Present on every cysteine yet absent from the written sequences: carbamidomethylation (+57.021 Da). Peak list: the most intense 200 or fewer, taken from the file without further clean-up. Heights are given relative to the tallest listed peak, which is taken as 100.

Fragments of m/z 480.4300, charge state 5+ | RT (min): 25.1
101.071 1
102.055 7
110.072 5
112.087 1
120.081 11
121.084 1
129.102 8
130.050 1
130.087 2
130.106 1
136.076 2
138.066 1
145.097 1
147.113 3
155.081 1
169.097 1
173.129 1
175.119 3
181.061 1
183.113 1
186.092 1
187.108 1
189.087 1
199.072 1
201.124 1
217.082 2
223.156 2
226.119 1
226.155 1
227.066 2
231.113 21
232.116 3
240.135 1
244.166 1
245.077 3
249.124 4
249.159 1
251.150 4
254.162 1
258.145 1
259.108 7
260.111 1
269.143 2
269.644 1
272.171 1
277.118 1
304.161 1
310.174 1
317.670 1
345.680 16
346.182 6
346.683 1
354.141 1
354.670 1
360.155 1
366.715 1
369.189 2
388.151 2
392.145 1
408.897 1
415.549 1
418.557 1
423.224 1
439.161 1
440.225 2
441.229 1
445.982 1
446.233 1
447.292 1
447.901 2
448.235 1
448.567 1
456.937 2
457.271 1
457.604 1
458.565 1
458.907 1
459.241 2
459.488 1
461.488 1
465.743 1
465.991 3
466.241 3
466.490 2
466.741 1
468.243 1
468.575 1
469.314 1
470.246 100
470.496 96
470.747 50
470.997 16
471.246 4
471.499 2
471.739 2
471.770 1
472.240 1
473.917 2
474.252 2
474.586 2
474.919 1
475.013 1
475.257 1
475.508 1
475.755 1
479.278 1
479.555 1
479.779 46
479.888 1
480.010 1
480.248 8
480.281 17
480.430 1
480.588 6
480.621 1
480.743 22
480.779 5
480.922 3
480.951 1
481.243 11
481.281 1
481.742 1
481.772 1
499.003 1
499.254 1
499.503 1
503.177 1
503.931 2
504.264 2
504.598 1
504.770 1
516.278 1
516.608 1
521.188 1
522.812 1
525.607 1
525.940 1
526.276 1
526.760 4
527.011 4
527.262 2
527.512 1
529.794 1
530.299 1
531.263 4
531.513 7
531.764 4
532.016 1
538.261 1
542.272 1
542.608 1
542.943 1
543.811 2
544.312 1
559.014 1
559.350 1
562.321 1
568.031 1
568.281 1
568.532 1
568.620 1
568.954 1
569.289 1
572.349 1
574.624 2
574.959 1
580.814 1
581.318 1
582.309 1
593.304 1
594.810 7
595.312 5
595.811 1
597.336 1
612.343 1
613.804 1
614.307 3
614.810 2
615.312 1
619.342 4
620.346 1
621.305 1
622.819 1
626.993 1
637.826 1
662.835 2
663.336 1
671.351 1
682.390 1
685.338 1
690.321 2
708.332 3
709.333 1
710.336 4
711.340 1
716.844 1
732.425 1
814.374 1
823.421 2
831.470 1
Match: EFEDPRDAPPPTRAETREER
Confidence: 90%
Modifications: none | Molecular formula: C100H156N32O37 | Precursor error: -7.2 ppm | Backbone bonds with an ion: 9 of 19 | Protein: U1 small nuclear ribonucleoprotein 70 kDa (SNRNP70, P08621) | Residues the ladder does not order: E1-F2, E3-D4, P5-R6, A8-P9, P11-E15, T16-E18
Ion assignments:
ion	m/z
a(1)+	102.06
imm R-NH3	112.09
imm F	120.08
imm F 13C	121.08
y(1)+	175.12
a(2)+	249.12
b(2)-H2O+	259.11
b(2)-H2O+ 13C	260.11
b(2)+	277.12
y(2)+	304.16
y(5)++	345.68
y(5)++ 13C	346.18
y(5)++ 13C2	346.68
b(3)-H2O+	388.15
y(10)+++	415.55
y(11)+++	447.90
y(11)+++ 13C	448.24
y(11)+++ 13C2	448.57
prec^5	480.43
b(4)-H2O+	503.18
y(13)+++	503.93
y(13)+++ 13C	504.26
y(13)+++ 13C2	504.60
b(4)+	521.19
y(14)+++	542.27
y(14)+++ 13C	542.61
y(14)+++ 13C2	542.94
y(10)-NH3++	614.31
y(10)-NH3++ 13C	614.81
y(10)-NH3++ 13C2	615.31
y(10)++	622.82
y(11)-NH3++	662.84
y(11)-NH3++ 13C	663.34
y(11)++	671.35

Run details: The sample was obtained from Homo sapiens. Cleavage enzyme: trypsin. Fragmentation | HCD.